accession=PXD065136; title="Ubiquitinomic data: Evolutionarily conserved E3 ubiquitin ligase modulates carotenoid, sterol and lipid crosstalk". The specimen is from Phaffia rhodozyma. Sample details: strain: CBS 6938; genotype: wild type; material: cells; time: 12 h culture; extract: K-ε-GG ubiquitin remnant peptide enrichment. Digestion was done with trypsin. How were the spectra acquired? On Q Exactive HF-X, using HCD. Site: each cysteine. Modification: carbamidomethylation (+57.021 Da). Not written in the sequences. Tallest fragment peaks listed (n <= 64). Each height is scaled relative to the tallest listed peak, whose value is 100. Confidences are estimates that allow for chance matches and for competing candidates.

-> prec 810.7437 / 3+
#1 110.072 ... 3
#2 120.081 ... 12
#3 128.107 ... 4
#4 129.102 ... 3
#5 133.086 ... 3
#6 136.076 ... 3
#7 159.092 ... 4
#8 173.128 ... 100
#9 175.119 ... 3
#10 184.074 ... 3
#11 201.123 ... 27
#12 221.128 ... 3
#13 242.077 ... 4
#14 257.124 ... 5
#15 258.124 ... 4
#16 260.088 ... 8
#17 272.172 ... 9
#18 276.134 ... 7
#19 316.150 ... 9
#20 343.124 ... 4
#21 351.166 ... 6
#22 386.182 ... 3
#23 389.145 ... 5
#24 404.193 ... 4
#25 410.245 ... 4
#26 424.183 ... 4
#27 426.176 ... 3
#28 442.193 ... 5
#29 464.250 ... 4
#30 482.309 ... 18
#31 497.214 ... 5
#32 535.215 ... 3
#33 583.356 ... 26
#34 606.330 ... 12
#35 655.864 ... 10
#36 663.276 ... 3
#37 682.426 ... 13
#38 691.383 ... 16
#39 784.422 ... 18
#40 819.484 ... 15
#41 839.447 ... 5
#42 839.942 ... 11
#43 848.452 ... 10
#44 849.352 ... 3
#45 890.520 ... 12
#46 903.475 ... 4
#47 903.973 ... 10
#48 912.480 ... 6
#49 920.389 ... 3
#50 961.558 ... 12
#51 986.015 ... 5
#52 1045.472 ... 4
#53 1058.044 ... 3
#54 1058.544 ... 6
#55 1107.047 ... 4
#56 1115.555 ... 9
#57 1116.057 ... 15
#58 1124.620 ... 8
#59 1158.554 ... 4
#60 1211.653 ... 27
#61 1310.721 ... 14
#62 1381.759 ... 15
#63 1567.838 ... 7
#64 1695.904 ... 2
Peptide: TVDGSFQQWAVSYAAHVTPIPR
Confidence: high
Chemical formula: C111H164N30O32 | Monoisotopic mass: 2429.2128 Da | Precursor error: -1.4 ppm | Explained intensity: 89% | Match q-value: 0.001 | Peptide ends: one end was not made by the enzyme
Matched peaks: 175.119 is y1; 272.172 is y2; 482.309 is y4; 583.356 is y5; 682.426 is y6; 819.484 is y7; 410.245 is y7++; 890.520 is y8; 961.558 is y9; 1124.620 is y10; 1211.653 is y11; 606.330 is y11++; 1310.721 is y12; 655.864 is y12++; 1381.759 is y13; 691.383 is y13++; 1567.838 is y14; 784.422 is y14++; 1695.904 is y15; 848.452 is y15++; 912.480 is y16++; 986.015 is y17++; 1058.044 is y19++; 1115.555 is y20++; 201.123 is b2; 316.150 is b3; 839.447 is y15-H2O++; 839.942 is y15-NH3++; 903.475 is y16-H2O++; 903.973 is y16-NH3++; 1107.047 is y20-NH3++; 442.193 is b5-H2O; 173.128 is a2; 242.077 is internal DGS-H2O; 257.124 is internal QQ; 258.124 is internal WA; 260.088 is internal DGS; 276.134 is internal FQ; 386.182 is internal QWA; 404.193 is internal FQQ; 110.072 is imm H; 120.081 is imm F; 136.076 is imm Y; 159.092 is imm W; 1058.544 is y19++ isotope; 1116.057 is y20++ isotope